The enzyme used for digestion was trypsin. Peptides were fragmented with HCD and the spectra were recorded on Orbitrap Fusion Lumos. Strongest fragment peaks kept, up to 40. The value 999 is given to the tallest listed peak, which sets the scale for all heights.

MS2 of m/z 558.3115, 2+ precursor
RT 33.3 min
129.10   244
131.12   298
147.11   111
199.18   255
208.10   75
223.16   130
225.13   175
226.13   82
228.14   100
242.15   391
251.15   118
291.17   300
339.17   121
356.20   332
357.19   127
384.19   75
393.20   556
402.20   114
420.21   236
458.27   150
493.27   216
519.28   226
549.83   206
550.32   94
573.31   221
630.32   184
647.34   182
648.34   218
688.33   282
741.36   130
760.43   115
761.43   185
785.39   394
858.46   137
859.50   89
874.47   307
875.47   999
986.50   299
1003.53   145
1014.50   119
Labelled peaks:
147.11 y1
291.17 y3
420.21 y4
519.28 y5
647.34 y6
760.43 y7
874.47 y8
242.15 b2
356.20 b3
129.10 y1-H2O
402.20 y4-H2O
630.32 y6-NH3
225.13 b2-NH3
339.17 b3-NH3
Peptide: IQNIQVESGK - 0.99
PTMs: none
Precursor error: +9.1 ppm
Measured neutral mass: 1114.608 Da
Residues whose order the peaks leave open: I1-Q2, S8-G9